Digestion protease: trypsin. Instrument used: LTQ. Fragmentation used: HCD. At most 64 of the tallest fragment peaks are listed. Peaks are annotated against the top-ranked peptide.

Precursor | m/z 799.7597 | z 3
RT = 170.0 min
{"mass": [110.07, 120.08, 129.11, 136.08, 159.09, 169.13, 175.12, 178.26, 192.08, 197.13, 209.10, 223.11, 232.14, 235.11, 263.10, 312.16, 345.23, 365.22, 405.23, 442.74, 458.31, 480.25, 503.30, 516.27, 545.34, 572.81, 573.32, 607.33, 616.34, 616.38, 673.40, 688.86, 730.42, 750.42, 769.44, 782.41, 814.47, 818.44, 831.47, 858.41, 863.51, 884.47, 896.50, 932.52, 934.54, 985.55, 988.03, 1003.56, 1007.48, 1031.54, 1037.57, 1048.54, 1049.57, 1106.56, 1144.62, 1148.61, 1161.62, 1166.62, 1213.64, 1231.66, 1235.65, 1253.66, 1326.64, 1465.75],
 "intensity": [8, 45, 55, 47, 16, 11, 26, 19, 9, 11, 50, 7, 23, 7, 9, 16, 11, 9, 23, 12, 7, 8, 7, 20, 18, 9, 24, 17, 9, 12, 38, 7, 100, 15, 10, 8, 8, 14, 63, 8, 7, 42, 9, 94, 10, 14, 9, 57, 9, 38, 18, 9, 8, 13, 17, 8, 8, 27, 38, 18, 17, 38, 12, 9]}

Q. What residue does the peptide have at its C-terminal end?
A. The residue is arginine (R).

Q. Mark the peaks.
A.
175.12: y1
232.14: y2
345.23: y3
458.31: y4
545.34: y5
616.38: y6
673.40: y7
730.42: y8
831.47: y9
932.52: y10
1003.56: y11
1166.62: y12
1253.66: y13
209.10: b2
405.23: b4
573.32: b6
769.44: b8
884.47: b9
442.74: b9 2+
1031.54: b10
516.27: b10 2+
1144.62: b11
572.81: b11 2+
1231.66: b12
1465.75: b14
985.55: y11-H2O
1148.61: y12-H2O
1235.65: y13-H2O
988.03: y20-H2O 2+
1213.64: b12-H2O
607.33: b12-H2O 2+
688.86: b13-H2O 2+
169.13: internal-PV-CO
197.13: internal-PV
235.11: internal-YA
263.10: internal-DF
312.16: internal-PVD
365.22: internal-PVPA
480.25: internal-PAPVD
110.07: H immonium
120.08: F immonium
136.08: Y immonium

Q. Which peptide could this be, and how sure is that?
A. AHPVPAPVDFLSYATTGGASLLGR (near certain)

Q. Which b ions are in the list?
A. b2, b4, b6, b8, b9, b10, b11, b12 and b14.

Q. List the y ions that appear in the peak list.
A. y1, y2, y3, y4, y5, y6, y7, y8, y9, y10, y11, y12 and y13.